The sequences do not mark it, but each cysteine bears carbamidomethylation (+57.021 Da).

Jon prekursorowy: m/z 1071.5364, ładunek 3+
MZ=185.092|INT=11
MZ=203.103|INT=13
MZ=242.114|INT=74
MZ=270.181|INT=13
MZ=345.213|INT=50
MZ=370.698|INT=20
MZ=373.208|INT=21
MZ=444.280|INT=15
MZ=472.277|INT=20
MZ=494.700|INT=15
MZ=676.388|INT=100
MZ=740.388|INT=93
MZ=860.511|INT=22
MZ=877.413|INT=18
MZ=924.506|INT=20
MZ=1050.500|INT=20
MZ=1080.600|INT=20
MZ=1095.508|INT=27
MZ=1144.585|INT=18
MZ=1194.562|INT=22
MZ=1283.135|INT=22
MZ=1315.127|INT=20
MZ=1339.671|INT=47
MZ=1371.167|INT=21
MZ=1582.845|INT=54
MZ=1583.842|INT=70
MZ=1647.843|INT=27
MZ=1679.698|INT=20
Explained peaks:
740.388 → y6+
370.698 → y6++
924.506 → y8+
1144.585 → y10+
1371.167 → y25++
203.103 → b2+
373.208 → b4+
472.277 → b5+
676.388 → y6-CH4SO+
860.511 → y8-CH4SO+
1080.600 → y10-CH4SO+
1582.845 → y14-CH4SO+
185.092 → b2-H2O+
242.114 → b3-H2O+
345.213 → a4+
444.280 → a5+
270.181 → int GIV
1583.842 → y14-CH4SO+ isotope
Best match: TTGIVLDSGDGVTHNVPIYEGYALPHAIM(ox)R
Confidence: 25%
Other contenders: TTGIVLDSGDGVTHNVPIYEGYALP(ox)HAIMR (10%)
Positional isomers that this scan does not fully resolve.
Precursor neutral mass: 3211.587 Da

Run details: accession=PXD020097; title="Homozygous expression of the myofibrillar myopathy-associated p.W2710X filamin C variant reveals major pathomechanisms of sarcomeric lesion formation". This sample is of Mus musculus origin. Sample details: material: soleus muscle fiber sarcoplasm, laser-microdissected; extract: tryptic digest. Protein digestion was performed with trypsin. Data were collected on Q Exactive.